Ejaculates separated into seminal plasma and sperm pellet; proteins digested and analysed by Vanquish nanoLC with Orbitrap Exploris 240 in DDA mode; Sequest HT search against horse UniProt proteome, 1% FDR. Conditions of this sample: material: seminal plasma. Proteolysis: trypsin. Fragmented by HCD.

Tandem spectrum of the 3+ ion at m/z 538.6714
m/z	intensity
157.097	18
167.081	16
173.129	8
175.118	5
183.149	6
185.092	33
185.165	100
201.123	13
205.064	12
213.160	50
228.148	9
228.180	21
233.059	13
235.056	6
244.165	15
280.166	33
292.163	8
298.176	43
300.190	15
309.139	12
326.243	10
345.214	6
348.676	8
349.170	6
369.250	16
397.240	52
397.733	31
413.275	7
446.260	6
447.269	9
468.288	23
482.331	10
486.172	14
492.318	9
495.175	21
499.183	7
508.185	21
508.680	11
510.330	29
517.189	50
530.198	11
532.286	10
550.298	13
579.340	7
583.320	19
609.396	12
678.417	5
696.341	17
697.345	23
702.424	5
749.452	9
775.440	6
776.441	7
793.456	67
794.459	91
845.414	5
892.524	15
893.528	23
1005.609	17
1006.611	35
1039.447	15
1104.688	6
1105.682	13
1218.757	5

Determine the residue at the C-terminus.
K (lysine).

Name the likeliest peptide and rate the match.
VLPSLVLVPLHTTPK, 99%

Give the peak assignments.
185.165 = a2+ | 213.160 = b2+ | 244.165 = y2+ | 280.166 = int. LPS-H2O | 292.163 = y5++ | 298.176 = int. LPS | 300.190 = int. SLV | 326.243 = int. LVL | 345.214 = y3+ | 369.250 = a4+ | 397.240 = b4+ | 413.275 = int. SLVL | 446.260 = y4+ | 447.269 = int. VPLH | 482.331 = a5+ | 492.318 = b5-H2O+ | 510.330 = b5+ | 550.298 = int. PLHTT | 583.320 = y5+ | 609.396 = b6+ | 749.452 = y14-NH3++ | 775.440 = y7-H2O+ | 793.456 = y7+ | 892.524 = y8+ | 1005.609 = y9+

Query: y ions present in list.
y2, y3, y4, y5, y7, y8 and y9.

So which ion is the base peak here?
The identity of the m/z 185.165 peak is a2+: the first 2 residues (VL), charge 1+, minus CO.

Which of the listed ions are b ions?
b2, b4, b5 and b6.

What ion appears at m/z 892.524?
The m/z 892.524 peak is y8+, meaning the last 8 residues (VPLHTTPK), charge 1+.